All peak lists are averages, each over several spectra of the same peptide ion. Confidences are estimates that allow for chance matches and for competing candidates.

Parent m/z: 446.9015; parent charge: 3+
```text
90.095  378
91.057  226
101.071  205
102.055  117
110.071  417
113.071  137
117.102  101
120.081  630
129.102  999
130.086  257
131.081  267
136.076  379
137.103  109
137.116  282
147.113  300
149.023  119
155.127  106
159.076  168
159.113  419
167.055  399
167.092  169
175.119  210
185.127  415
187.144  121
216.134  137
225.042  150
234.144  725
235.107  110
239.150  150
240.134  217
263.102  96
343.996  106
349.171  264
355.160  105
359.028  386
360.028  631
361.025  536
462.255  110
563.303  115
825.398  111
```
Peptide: ASVQKDFTIDSK
Probability: 0.99
Other candidates: n/a
Modified residues: none
Theoretical neutral mass: 1337.6827 Da
Stretches of unproven order: A1-S2, V3-K5, D6-F7
Annotation:
y1-H2O 129.102
y2 234.144
Imm-F 120.081
y1 147.113
a2 131.081
y3 349.171
y1-NH3 130.086
b3-H2O 240.134
Imm-Q 101.071
b2 159.076
y2-H2O 216.134
y5 563.303
y7 825.398
y4 462.255

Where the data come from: The material is from Escherichia coli. Fragmentation was carried out by HCD.